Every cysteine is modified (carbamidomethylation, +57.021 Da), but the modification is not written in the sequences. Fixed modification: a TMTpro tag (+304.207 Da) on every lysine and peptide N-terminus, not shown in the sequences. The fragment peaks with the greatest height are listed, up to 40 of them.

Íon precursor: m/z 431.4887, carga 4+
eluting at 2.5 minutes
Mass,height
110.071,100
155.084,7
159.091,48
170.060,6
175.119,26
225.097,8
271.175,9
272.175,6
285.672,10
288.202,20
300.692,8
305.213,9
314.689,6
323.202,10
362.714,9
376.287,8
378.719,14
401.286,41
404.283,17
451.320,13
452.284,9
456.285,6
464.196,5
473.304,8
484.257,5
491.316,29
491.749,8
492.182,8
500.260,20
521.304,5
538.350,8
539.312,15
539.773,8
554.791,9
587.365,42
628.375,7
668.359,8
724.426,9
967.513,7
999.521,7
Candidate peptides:
#1 VSHQAGDHWLIR (very strong)
PTMs: only the fixed ones
Monoisotopic mass: 1721.9286 Da
Precursor mass error: -1.7 ppm
Explained intensity: 79%
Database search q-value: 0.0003
From protein: Major vault protein (MVP, Q14764)
Location: 349-360
Protein's organism: Homo sapiens
Order not shown by the fragments: A5-D7
Matched peaks:
110.071,imm. H
159.091,imm. W
175.119,y1
225.097,int. SH
271.175,y2-NH3
285.672,y4-NH3^2
288.202,y2
305.213,cleaved tag
314.689,b3^2
362.714,y5^2
376.287,a1
378.719,b4^2
401.286,y3
404.283,b1
473.304,b2-H2O
484.257,y8^2
491.316,b2
491.749,b7-NH3^2
500.260,b7^2
539.773,y9-NH3^2
587.365,y4
628.375,b3
724.426,y5
967.513,y8
999.521,b7

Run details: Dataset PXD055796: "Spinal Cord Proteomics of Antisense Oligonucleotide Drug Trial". The sample material stems from Homo sapiens. Conditions of this sample: run type: fraction series; material: spinal cord tissue; extract: high-pH reversed-phase peptide fraction; fraction: 87. Digestion was done with trypsin. Mass spectrometer Orbitrap Astral, fragmentation HCD.